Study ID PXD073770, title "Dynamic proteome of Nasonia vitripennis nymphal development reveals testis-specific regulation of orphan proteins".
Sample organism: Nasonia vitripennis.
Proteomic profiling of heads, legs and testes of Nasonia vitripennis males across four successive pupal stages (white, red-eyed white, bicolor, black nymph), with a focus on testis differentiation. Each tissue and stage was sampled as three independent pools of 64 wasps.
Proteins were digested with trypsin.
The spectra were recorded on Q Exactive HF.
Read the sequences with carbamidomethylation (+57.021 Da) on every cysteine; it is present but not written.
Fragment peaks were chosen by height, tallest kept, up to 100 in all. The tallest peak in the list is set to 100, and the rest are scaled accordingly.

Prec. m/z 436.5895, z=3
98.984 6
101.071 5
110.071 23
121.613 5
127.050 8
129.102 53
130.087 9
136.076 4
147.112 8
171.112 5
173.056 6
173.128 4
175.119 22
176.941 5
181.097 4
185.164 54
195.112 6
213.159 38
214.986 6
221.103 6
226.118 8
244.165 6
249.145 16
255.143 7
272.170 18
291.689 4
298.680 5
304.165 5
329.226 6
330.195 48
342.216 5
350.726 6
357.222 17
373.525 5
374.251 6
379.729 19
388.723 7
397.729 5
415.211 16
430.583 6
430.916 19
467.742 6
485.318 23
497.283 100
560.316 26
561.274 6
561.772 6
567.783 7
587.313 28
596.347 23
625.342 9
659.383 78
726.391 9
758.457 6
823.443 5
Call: RSIKPTQPQPR [confident]
Modifications: none
Calculated mass: 1306.7470 Da
Precursor error: -0.2 ppm
Bond coverage: 7 of 10
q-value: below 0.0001
Order taken from the database: R1-I3, P8-Q9
Marked peaks: 175.119 (y1), 272.170 (y2), 497.283 (y4), 249.145 (y4^2+), 625.342 (y5), 726.391 (y6), 823.443 (y7), 357.222 (b3), 485.318 (b4), 291.689 (b5^2+), 342.216 (b6^2+), 255.143 (y2-17), 397.729 (b7-17^2+), 329.226 (a3), 430.583 (precursor-18^3+), 430.916 (precursor-17^3+), 101.071 (imm(Q))